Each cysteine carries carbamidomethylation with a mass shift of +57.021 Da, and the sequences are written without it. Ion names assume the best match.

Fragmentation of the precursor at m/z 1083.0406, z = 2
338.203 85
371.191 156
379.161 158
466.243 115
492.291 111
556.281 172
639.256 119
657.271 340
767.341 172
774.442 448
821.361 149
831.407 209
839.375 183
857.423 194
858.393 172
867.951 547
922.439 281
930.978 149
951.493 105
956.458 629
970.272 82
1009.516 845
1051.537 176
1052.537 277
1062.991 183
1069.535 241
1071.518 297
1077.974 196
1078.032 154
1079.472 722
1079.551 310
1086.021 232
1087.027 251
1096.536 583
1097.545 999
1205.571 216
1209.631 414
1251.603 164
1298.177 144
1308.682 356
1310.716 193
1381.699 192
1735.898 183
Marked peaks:
1009.516 y9
956.458 b9
1096.536 y10
867.951 y16²⁺
1209.631 y11
1308.682 y12
657.271 b6
1069.535 b10
839.375 b8-H2O
1051.537 b10-H2O
639.256 b6-H2O
492.291 y4
Best match: ETAEPESIVISPSGEFFGIR
Match probability: 90%
PTMs: none; Calculated monoisotopic mass: 2164.0688 Da; Explained intensity: 38%; Bond coverage: 7 of 19; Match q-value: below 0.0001; Observed mass: 2164.067 Da; Residues the ladder does not order: E1-E4, P5-E6, S7-I8, P12-F16, F17-R20

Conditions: The sample was prepared from Arabidopsis thaliana. Conditions of this sample: extract: IgG bead affinity purification, in-gel tryptic digest. Peptides were generated by digestion with trypsin. Instrument: maXis.